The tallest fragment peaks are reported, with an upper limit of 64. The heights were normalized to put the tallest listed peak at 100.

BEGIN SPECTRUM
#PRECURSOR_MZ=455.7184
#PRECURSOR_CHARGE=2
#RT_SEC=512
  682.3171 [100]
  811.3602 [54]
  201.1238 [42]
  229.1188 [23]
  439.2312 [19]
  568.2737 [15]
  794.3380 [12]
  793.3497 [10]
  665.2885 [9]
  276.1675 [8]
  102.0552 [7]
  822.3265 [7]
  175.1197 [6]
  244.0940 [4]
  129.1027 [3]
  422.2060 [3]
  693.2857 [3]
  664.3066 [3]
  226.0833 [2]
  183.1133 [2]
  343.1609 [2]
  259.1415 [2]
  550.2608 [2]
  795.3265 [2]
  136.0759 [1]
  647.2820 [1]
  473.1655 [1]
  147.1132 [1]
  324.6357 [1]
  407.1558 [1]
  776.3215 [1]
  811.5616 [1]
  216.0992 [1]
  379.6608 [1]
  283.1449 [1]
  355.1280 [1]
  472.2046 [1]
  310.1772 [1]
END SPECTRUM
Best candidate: VENEYTR 99%
Modifications: none; Molecular formula: C38H59N11O15; Calculated monoisotopic mass: 909.4192 Da; Error: +3.3 ppm; Bonds covered: 6 of 6; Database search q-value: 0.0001; Protein match: Hydrogenase expression/formation protein (hypD, Q6M0I1); Location: 241-247; Precursor neutral mass: 909.422 Da; Order not fixed by the main ion series: none
Labelled peaks: 175.12 = y1 +R; 276.17 = y2 +T; 439.23 = y3 +Y; 568.27 = y4 +E; 682.32 = y5 +N; 811.36 = y6 +E; 229.12 = b2 +VE; 343.16 = b3 +N; 472.20 = b4 +E; 259.14 = y2-NH3; 422.21 = y3-NH3; 550.26 = y4-H2O; 664.31 = y5-H2O; 665.29 = y5-NH3; 793.35 = y6-H2O; 794.34 = y6-NH3; 201.12 = a2; 216.10 = internal-EN-CO; 226.08 = internal-EN-H2O; 244.09 = internal-EN; 407.16 = internal-NEY; 102.06 = imm E; 136.08 = imm Y

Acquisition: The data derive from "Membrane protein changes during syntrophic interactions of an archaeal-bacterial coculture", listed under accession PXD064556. The study covers Nitratidesulfovibrio vulgaris str. Hildenborough and Methanococcus maripaludis S2. Recorded for this sample: treatment: monoculture; material: whole cells; medium: CCMA medium, anaerobic, 37 °C; time: stationary phase. Cleaved with trypsin. The spectra come from Orbitrap Exploris 480, and fragmentation was by HCD.